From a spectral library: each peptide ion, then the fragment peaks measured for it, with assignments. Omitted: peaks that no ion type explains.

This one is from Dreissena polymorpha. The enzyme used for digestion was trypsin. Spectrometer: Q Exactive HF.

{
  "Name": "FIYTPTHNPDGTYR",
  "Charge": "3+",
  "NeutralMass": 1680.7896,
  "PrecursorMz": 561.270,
  "mass": [120.08,136.08,171.11,175.12,181.10,199.11,233.16,237.12,239.11,252.11,261.16,265.12,318.16,336.17,450.21,480.22,496.25,530.74,579.27,611.28,629.80,691.30,708.33,805.35,822.37,959.44,1060.48,1157.53],
  "intensity": [100.0,33.0,4.3,22.4,3.8,6.1,79.7,13.2,5.8,12.6,14.8,8.1,5.1,2.4,7.0,21.8,36.1,5.6,19.8,4.3,6.3,4.5,53.2,4.5,32.7,12.4,6.4,20.8],
  "ion": ["immonium F","immonium Y","internal-TP-CO","y1","internal-TP-H2O","internal-TP","a2","internal-YT-CO","internal-TH","internal-HN","b2","internal-YT","internal-PTH-H2O","internal-PTH","internal-PTHN","y8²⁺","y4","y9²⁺","y10²⁺","y5","y11²⁺","y6-NH3","y6","y7-NH3","y7","y8","y9","y10"]
}
Reliability: firm

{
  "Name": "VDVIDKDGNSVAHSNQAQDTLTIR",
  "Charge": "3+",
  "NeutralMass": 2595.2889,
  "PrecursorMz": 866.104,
  "mass": [187.11,215.10,225.10,286.17,314.17,389.25,603.38,692.35,718.42,719.36,785.39,846.47,860.43,897.94,906.45,917.50,963.96,1028.01,1045.55,1077.01,1085.52,1142.07,1142.57,1159.60,1229.61,1246.64,1383.69,1454.73],
  "intensity": [30.6,73.1,8.8,13.8,94.2,12.5,81.2,31.0,12.5,10.7,11.5,40.5,9.9,8.7,34.3,55.5,30.0,41.3,23.1,9.7,43.7,14.1,26.6,41.8,9.3,100.0,42.0,28.4],
  "ion": ["a2","b2","internal-HS","a3","b3","y3","y5","y12²⁺","y6","b14²⁺","b7","y7","precursor-NH3³⁺","y17-NH3²⁺","y17²⁺","y8","y18²⁺","y19²⁺","y9","y20-NH3²⁺","y20²⁺","y21²⁺","b11","y10","y11-NH3","y11","y12","y13"]
}
Reliability: firm

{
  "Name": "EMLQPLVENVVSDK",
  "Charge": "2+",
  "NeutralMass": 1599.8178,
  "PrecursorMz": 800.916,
  "mass": [129.10,130.09,147.11,183.15,211.14,233.10,242.15,243.08,244.09,261.09,310.21,343.16,349.17,356.16,373.19,374.17,439.26,448.24,547.31,550.30,553.30,605.33,652.37,661.35,773.37,790.40,889.47,1002.54,1082.58,1099.60,1210.63,1340.75],
  "intensity": [24.5,7.3,11.1,9.2,11.9,29.7,21.8,8.4,2.1,50.2,7.2,6.9,12.4,17.5,8.3,10.0,8.1,3.6,6.5,7.1,9.4,8.1,15.1,7.3,2.7,14.7,16.1,9.5,6.0,100.0,11.8,2.7],
  "ion": ["y1-H2O","y1-NH3","y1","internal-PL-CO","internal-PL","a2","internal-LQ","b2-H2O","internal-EN","b2","internal-PLV","internal-VEN","y3","b3-H2O","internal-MLQ","b3","internal-PLVE","y4","y5","y10²⁺","internal-PLVEN","y11-H2O²⁺","internal-PLVENV","y6","y7-NH3","y7","y8","y9","y10-NH3","y10","y11-NH3","y12"]
}
Reliability: firm

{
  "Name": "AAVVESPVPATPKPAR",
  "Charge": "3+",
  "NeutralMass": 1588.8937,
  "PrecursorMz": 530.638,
  "mass": [115.09,143.08,175.12,242.15,270.14,284.16,335.20,343.21,367.20,410.25,419.25,468.79,517.31,560.83,568.36,616.34,669.40,740.44,837.49,936.56,1033.62],
  "intensity": [11.5,17.6,27.9,32.6,6.0,6.5,6.6,3.8,3.6,13.4,54.5,2.9,7.1,7.9,24.4,8.9,3.5,3.6,100.0,3.7,6.7],
  "ion": ["a2","b2","y1","b3","internal-PAT","internal-SPV","y6²⁺","y3","internal-PATP","y8-H2O²⁺","y8²⁺","y9²⁺","y10²⁺","y11²⁺","y5","y12-H2O²⁺","y6","y7","y8","y9","y10"]
}
Reliability: firm

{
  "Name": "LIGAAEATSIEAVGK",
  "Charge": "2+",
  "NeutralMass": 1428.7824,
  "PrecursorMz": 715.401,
  "mass": [101.07,102.06,129.07,129.10,130.09,147.11,155.08,171.11,173.09,186.12,199.18,200.10,201.09,201.12,204.13,227.17,242.15,272.12,284.20,285.19,303.20,313.19,314.17,327.24,329.14,355.24,374.24,503.28,616.36,703.40,804.44,875.48,1004.52,1075.56,1146.60,1203.62],
  "intensity": [2.1,2.8,5.7,19.1,2.7,6.7,5.4,6.5,2.2,2.3,100.0,9.0,9.8,2.2,20.0,24.8,11.8,5.1,25.7,6.9,6.9,8.1,2.9,7.9,5.5,4.4,14.3,17.1,7.5,12.9,16.9,20.7,14.0,15.0,2.3,32.3],
  "ion": ["internal-GA-CO","immonium E","internal-GA","y1-H2O","y1-NH3","y1","internal-AT-H2O","internal-IG","internal-AT","y2-H2O","a2","internal-GAA","internal-AE","internal-SI","y2","b2","internal-IGA","internal-AAE","b3","y3-H2O","y3","internal-IGAA","internal-IEA","a4","internal-GAAE","b4","y4","y5","y6","y7","y8","y9","y10","y11","y12","y13"]
}
Reliability: firm